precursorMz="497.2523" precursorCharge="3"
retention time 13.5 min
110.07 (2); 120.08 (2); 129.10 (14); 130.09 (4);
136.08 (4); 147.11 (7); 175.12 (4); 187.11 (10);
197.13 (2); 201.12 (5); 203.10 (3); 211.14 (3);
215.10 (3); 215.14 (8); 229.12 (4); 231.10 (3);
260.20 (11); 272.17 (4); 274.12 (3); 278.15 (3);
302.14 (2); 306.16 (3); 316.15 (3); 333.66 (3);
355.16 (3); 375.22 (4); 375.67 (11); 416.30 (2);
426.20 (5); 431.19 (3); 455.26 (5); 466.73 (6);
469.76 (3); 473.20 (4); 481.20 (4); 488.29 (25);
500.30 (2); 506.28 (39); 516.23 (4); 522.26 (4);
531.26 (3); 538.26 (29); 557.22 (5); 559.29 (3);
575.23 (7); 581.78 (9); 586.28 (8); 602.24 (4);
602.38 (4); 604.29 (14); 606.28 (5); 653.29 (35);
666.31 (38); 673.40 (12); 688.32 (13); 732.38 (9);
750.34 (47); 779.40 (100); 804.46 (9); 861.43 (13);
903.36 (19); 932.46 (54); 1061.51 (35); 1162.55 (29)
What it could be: {"IDVTEAEKNDDLK": 0.99}
Monoisotopic mass: 1488.7308 Da
Share of listed intensity explained: 33%
Bond coverage: 10 of 12
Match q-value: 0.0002
Protein: Aldehyde dehydrogenase domain-containing protein (PPAR00522_LOCUS9116, A0A7S0UZ41)
Residues: 51-63
Measured neutral mass: 1488.735 Da
Order not fixed by the main ion series: I1-D2, N9-D10
Fragment ions:
110.07 (2) unassigned; 120.08 (2) unassigned; 129.10 (14) y1-H2O; 130.09 (4) y1-NH3;
136.08 (4) unassigned; 147.11 (7) y1; 175.12 (4) unassigned; 187.11 (10) unassigned;
197.13 (2) unassigned; 201.12 (5) a2; 203.10 (3) unassigned; 211.14 (3) unassigned;
215.10 (3) unassigned; 215.14 (8) unassigned; 229.12 (4) b2; 231.10 (3) unassigned;
260.20 (11) y2; 272.17 (4) unassigned; 274.12 (3) unassigned; 278.15 (3) unassigned;
302.14 (2) int TEA; 306.16 (3) unassigned; 316.15 (3) int DVT; 333.66 (3) unassigned;
355.16 (3) unassigned; 375.22 (4) y3; 375.67 (11) unassigned; 416.30 (2) unassigned;
426.20 (5) unassigned; 431.19 (3) unassigned; 455.26 (5) unassigned; 466.73 (6) y8²⁺;
469.76 (3) unassigned; 473.20 (4) int KNDD; 481.20 (4) unassigned; 488.29 (25) unassigned;
500.30 (2) unassigned; 506.28 (39) unassigned; 516.23 (4) unassigned; 522.26 (4) y9-H2O²⁺;
531.26 (3) y9²⁺; 538.26 (29) unassigned; 557.22 (5) unassigned; 559.29 (3) unassigned;
575.23 (7) unassigned; 581.78 (9) y10²⁺; 586.28 (8) y5-H2O; 602.24 (4) unassigned;
602.38 (4) unassigned; 604.29 (14) y5; 606.28 (5) unassigned; 653.29 (35) unassigned;
666.31 (38) unassigned; 673.40 (12) unassigned; 688.32 (13) unassigned; 732.38 (9) y6;
750.34 (47) unassigned; 779.40 (100) unassigned; 804.46 (9) unassigned; 861.43 (13) y7;
903.36 (19) unassigned; 932.46 (54) y8; 1061.51 (35) y9; 1162.55 (29) y10

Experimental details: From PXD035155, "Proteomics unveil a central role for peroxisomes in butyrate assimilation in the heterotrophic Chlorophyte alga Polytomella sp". The specimen is from Polytomella sp. SAG 198.80. Sample conditions: strain: SAG 198.80; material: cells; medium: HBP medium with butyrate (1 gC/L); time: exponential growth phase. Cleaved with trypsin. Spectrometer: Q Exactive HF.